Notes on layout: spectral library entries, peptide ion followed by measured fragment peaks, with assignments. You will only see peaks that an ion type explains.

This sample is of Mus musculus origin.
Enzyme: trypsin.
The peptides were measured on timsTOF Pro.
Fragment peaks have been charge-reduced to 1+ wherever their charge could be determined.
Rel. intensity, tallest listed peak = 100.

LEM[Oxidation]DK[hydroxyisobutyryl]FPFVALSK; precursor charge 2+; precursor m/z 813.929
1626.85,100 prec
1384.72,16 y11
1280.61,2 b10
1122.66,1 y9
908.53,9 y8
866.40,4 b6
848.39,1 b6-H2O
838.40,1 a6
761.46,14 y7
719.33,4 b5
684.35,1 y11-NH3^2
574.29,2 DK[hydroxyisobutyryl]FP internal
517.33,3 y5
477.20,1 M[Oxidation]DK[hydroxyisobutyryl] internal
418.27,3 y4
Confidence in the match: high, 90%

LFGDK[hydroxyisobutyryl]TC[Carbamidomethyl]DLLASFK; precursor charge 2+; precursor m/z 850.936
1700.86,100 prec
1569.76,4 y13-H2O
1440.70,6 y12
1269.66,3 y10 iso1
1268.66,2 y10
1136.53,2 b9
1054.53,13 y9
953.47,8 y8
908.42,1 b7
794.89,8 y13^2 iso1
794.39,5 y13^2
748.39,2 b6
730.38,2 b6-H2O
711.85,2 y12-H2O^2
647.34,3 b5
565.33,3 y5
452.25,8 y4
381.21,3 y3
294.18,2 y2
261.16,2 b2
Confidence in the match: high, 90%

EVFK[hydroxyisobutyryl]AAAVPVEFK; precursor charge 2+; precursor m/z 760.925
1292.73,69 y11
1145.66,17 y10
931.53,100 y9
902.50,21 b8
884.49,5 b8-H2O
860.49,76 y8
803.43,22 b7
789.45,35 y7
785.42,10 b7-H2O
775.44,1 a7
732.39,17 b6
718.41,30 y6
714.38,11 b6-H2O
661.36,29 b5
643.35,12 b5-H2O
638.35,3 y11-NH3^2
637.86,1 y11-H2O^2
633.36,4 a5
619.35,86 y5
601.33,3 y5-H2O
590.32,20 b4
572.31,11 b4-H2O
562.32,8 a4
532.31,1 VFK[hydroxyisobutyryl]A internal
522.30,1 y4
504.28,1 y4-H2O
473.24,2 PVEF internal
461.28,1 VFK[hydroxyisobutyryl] internal
433.25,4 FK[hydroxyisobutyryl]A internal
423.22,4 y3
393.21,2 b7-H2O^2
376.19,4 b3
362.21,7 FK[hydroxyisobutyryl] internal
358.18,1 b3-H2O
326.17,2 PVE internal
294.18,2 y2
229.12,2 b2
Confidence in the match: high, 90%

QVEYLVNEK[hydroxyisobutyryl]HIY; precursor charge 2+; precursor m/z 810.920
1620.83,100 prec
1439.76,5 b11
1421.74,8 b11-H2O
1393.71,2 y10
1308.66,8 b10-H2O
1264.66,6 y9
1172.59,1 b9-NH3
1101.60,11 y8
988.51,25 y7
889.44,35 y6
871.43,2 y6-H2O
775.40,7 y5
732.39,3 b6
697.36,2 y10^2
663.84,1 b10^2
646.36,8 y4
633.32,9 b5
616.30,15 b5-NH3
615.32,2 b5-H2O
605.33,2 a5
520.24,6 b4
503.21,10 b4-NH3
494.76,2 y7^2
458.23,2 NEK[hydroxyisobutyryl] internal
432.22,6 y3
357.18,2 b3
340.15,4 b3-NH3
339.17,2 b3-H2O
200.14,1 a2
Confidence in the match: high, 90%